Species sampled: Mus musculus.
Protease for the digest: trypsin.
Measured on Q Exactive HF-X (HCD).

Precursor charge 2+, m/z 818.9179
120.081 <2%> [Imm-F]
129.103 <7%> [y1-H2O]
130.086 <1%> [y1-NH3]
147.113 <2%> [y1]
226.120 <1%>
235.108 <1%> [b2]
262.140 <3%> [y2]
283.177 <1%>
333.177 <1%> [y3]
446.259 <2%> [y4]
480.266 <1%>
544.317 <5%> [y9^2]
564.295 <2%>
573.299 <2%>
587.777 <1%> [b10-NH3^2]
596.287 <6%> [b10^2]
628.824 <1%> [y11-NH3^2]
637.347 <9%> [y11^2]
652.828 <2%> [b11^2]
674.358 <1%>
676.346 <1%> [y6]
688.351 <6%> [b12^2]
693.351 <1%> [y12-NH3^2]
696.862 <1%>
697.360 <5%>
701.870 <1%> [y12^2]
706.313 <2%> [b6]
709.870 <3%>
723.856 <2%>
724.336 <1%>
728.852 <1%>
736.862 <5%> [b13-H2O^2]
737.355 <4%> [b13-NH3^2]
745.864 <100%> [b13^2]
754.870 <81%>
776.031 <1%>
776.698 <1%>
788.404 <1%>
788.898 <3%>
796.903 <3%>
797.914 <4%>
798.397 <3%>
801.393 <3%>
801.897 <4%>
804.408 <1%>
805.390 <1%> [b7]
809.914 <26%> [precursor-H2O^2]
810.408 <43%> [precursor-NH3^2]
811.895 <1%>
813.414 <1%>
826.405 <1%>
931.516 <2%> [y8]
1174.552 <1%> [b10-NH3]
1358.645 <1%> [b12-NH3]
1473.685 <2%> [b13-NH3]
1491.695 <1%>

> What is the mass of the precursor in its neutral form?
(m/z − 1.00728) × 2 = 1635.821 Da.

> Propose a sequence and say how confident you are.
FSEGERVRTELADK
P(correct): 99%

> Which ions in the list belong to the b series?
b2, b6, b7, b10, b11, b12 and b13.

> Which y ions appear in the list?
y1, y2, y3, y4, y6, y8, y9, y11 and y12.

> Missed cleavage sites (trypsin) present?
Yes; the enzyme missed 2, after R6 and R8.